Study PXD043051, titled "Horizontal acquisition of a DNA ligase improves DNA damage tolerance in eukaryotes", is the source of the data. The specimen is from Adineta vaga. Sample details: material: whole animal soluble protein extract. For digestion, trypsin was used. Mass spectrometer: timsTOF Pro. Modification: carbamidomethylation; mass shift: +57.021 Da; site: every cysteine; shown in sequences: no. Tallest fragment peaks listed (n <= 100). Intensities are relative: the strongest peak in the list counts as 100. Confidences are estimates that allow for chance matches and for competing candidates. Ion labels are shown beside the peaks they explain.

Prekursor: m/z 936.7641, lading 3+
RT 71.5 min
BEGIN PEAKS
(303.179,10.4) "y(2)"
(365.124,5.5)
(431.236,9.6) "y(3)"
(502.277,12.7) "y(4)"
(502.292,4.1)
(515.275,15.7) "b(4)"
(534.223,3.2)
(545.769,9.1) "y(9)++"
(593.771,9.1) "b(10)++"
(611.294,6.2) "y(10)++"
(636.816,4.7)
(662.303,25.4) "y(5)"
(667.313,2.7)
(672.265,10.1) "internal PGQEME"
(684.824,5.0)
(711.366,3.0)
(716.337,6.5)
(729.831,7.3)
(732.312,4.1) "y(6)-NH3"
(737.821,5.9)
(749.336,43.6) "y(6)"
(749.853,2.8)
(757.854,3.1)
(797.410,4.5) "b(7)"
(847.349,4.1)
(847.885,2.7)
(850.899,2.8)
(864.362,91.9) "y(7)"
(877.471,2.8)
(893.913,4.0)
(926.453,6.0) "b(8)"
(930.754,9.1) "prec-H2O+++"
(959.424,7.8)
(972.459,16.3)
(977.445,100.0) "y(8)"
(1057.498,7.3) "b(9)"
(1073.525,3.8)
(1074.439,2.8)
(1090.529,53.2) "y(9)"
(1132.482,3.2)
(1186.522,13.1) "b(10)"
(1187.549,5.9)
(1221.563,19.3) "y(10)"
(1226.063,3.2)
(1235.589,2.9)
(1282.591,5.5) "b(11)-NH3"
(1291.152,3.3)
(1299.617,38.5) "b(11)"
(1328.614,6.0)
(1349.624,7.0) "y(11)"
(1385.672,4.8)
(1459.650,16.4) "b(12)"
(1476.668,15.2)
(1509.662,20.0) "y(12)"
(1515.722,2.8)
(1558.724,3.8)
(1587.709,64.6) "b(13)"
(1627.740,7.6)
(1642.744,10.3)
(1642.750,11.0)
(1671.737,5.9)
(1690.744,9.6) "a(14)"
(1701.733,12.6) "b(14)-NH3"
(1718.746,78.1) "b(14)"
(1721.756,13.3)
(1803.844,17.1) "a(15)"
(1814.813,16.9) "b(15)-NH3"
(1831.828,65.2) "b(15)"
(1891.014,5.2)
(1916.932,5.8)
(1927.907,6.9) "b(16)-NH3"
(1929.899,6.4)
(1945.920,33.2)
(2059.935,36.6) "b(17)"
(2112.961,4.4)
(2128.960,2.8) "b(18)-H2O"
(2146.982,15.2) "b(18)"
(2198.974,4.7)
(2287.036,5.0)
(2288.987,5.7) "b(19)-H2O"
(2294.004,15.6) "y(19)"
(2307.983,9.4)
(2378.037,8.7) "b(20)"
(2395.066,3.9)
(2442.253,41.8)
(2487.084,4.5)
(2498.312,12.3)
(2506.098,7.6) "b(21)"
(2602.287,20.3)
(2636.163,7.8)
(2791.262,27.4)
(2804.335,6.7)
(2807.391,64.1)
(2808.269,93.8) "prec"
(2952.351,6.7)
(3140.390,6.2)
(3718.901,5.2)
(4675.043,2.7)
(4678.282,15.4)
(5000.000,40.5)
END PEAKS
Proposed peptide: MNLRPGQEMELCQMILDSCAQQR [firm]
Formula: C112H190N36O38S5
Calculated monoisotopic mass: 2807.2645 Da
Matched intensity: 65%
Precursor neutral mass: 2807.270 Da